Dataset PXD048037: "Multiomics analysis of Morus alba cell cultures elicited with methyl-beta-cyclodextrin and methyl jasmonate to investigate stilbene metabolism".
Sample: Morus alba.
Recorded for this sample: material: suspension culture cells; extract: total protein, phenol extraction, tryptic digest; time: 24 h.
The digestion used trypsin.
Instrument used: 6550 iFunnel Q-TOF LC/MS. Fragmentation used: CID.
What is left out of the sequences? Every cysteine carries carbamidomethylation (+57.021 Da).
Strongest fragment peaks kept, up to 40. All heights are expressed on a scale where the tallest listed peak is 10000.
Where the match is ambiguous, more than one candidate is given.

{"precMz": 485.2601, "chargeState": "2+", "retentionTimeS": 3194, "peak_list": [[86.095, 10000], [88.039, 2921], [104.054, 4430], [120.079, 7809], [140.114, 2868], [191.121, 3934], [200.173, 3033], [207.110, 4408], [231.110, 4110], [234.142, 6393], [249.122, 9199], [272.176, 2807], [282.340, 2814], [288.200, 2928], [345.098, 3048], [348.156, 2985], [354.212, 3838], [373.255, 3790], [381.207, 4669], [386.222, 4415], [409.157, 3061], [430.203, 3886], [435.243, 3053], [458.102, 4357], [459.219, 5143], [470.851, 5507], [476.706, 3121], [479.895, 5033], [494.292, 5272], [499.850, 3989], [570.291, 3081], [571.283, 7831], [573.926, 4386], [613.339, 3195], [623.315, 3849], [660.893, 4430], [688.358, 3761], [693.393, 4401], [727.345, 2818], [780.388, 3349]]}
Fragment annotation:
- 234.142: y2
- 381.207: y3
- 494.292: y4
- 693.393: y6
- 348.156: b3
- 571.283: b5-H2O
- 249.122: a2
- 86.095: imm L/I
- 120.079: imm F
Leading candidate: EFAQLFSK 0.90
Mods: none
Calculated monoisotopic mass: 968.4967 Da
Mass error: +9.2 ppm
Backbone bonds with an ion: 5 of 7
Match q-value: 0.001
Protein: HR-like lesion-inducer (L484_008133, W9SBZ9)
Residues whose order the peaks leave open: E1-F2, S7-K8